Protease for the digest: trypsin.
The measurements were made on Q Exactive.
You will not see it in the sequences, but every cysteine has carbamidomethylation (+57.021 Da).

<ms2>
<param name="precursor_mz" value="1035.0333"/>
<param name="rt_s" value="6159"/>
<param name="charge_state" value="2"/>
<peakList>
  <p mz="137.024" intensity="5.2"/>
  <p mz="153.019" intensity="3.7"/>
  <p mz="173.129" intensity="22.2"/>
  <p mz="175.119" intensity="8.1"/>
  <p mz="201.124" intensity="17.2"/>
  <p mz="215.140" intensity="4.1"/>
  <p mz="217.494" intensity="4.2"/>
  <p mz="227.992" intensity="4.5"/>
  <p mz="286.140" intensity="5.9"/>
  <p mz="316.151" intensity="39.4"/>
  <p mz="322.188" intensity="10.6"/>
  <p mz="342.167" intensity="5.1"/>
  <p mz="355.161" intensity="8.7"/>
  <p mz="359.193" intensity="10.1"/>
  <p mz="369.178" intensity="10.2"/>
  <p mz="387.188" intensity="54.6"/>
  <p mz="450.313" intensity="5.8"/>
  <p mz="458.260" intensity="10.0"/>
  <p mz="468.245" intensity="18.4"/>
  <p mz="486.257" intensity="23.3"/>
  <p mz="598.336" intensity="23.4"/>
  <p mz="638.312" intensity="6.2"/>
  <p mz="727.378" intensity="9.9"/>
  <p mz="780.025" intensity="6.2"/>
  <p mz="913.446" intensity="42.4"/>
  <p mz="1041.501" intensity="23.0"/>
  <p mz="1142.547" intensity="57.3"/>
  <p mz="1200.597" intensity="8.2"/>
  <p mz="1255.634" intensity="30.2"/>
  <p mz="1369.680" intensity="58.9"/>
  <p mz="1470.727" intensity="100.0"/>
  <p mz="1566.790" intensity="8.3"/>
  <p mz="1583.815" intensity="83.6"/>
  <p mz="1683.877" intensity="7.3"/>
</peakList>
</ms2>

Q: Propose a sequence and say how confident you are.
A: SLDAVITNLTQGEEYLFR
Probability correct: 0.99

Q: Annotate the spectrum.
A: [(1470.73, "y12"), (1583.82, "y13"), (1369.68, "y11"), (1142.55, "y9"), (387.19, "b4"), (913.45, "y7"), (316.15, "b3"), (1255.63, "y10"), (598.34, "y4"), (486.26, "b5"), (1041.50, "y8"), (173.13, "a2"), (468.25, "b5-H2O"), (201.12, "b2"), (322.19, "y2"), (369.18, "b4-H2O"), (359.19, "a4"), (458.26, "a5"), (727.38, "y5"), (1566.79, "y13-NH3"), (175.12, "y1"), (286.14, "int(DAV)"), (215.14, "int(IT)")]

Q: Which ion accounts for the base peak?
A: The identity of the m/z 1470.727 peak is y12: the last 12 residues (TNLTQGEEYLFR), charge 1+.

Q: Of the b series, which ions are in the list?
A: b2, b3, b4 and b5.

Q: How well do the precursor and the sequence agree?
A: The calculated m/z equals 1035.0311; accordingly, the error equals +2.1 ppm.